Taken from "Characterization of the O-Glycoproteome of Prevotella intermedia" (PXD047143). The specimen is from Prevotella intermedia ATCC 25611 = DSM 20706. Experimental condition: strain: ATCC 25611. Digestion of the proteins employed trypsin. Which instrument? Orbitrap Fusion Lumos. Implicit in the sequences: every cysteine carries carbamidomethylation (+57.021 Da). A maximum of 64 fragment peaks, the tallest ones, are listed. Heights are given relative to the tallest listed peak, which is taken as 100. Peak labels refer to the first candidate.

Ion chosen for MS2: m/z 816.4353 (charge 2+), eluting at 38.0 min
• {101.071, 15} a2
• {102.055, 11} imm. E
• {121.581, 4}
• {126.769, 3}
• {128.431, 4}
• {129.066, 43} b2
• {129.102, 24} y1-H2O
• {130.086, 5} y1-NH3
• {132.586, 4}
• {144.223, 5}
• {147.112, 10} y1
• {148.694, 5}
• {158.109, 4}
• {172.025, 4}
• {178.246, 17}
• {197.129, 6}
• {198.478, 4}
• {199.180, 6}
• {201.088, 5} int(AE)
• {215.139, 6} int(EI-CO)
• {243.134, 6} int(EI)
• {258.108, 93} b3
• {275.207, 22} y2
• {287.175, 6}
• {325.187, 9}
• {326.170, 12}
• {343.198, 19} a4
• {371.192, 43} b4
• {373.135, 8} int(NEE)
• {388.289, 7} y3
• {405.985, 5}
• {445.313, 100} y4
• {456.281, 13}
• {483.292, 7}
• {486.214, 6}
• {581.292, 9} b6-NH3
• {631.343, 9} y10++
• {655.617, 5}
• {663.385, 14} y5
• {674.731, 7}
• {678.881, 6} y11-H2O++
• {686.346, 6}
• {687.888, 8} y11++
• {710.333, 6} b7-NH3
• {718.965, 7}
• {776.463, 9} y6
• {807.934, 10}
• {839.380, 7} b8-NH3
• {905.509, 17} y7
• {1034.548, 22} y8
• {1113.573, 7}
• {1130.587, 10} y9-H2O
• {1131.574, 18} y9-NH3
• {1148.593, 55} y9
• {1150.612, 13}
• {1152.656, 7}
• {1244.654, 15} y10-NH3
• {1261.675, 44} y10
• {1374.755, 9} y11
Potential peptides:
1. GAEILNEEIW(+31.99)GLKK: 0.90
Formula: C73H118N18O24; Theoretical neutral mass: 1630.8566 Da; Matched intensity: 78%; Backbone bonds with an ion: 12 of 13; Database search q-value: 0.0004; Protein: Small ribosomal subunit protein bS6 (rpsF, A0A0H5BL28); Organism: Prevotella intermedia; Order not shown by the fragments: G1-A2